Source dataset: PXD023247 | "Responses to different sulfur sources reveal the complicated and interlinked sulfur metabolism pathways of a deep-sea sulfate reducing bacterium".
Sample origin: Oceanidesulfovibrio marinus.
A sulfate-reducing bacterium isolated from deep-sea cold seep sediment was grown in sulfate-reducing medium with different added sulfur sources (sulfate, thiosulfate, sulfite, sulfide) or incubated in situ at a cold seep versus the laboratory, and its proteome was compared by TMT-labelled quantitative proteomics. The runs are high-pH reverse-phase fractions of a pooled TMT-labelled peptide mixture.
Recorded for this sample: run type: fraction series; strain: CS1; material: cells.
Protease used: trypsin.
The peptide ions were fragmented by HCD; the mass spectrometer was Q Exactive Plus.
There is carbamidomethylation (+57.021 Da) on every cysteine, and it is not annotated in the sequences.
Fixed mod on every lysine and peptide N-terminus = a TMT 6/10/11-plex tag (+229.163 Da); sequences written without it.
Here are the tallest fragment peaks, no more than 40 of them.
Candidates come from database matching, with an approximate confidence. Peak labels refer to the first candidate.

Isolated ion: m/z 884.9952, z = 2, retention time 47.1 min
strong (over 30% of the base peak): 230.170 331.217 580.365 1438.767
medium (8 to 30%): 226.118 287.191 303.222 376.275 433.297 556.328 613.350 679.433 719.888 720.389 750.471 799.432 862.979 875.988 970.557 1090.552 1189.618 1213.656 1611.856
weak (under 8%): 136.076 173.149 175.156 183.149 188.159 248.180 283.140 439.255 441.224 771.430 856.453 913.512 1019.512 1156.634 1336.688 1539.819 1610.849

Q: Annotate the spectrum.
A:
b1	331.217
cleaved tag	230.170
y3	580.365
y11	1438.767
y2	433.297
a1	303.222
y11++ iso1	720.389
y11++	719.888
y1	376.275
y7	970.557
p-H2O++	875.988
y5	750.471
y4	679.433
y9	1213.656
b3	556.328
int(PQ)	226.118
b5	799.432
b4	613.350
b9	1189.618
b8	1090.552
b7	1019.512
a5	771.430
b6	856.453
y8	1156.634
int(PQG)	283.140
imm. Y	136.076
b10	1336.688

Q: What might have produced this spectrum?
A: TPQGWGYAVFGK, probability 99%